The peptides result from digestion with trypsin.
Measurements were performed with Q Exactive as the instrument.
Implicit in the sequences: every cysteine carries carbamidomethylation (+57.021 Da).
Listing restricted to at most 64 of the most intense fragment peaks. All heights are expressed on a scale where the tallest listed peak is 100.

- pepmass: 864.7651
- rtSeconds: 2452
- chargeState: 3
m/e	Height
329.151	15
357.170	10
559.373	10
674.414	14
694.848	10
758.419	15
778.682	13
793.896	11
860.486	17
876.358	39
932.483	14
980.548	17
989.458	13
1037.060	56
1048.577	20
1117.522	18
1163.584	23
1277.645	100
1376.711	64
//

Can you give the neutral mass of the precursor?
Neutral mass: 2591.273 Da; formula: (m/z − 1.00728) × 3.

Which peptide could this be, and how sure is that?
EAQETTTDIQVVNDSTWDSLVLK, probability 99%

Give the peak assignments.
b3+ = 329.151; y5+ = 559.373; y6+ = 674.414; y14-NH3++ = 793.896; y7+ = 860.486; b8+ = 876.358; b9+ = 989.458; y9+ = 1048.577; b10+ = 1117.522; y10+ = 1163.584; y11+ = 1277.645; y12+ = 1376.711

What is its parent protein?
Thioredoxin M2, chloroplastic (TRXM2, Q9SEU8), residues 74 to 96 (shared; other genes: 2).

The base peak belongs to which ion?
The signal at m/z 1277.645 corresponds to y11+, namely the last 11 residues (NDSTWDSLVLK), charge 1+.

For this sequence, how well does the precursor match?
Error +5.1 ppm vs. calculated m/z 864.7607.

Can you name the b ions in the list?
b3, b8, b9 and b10.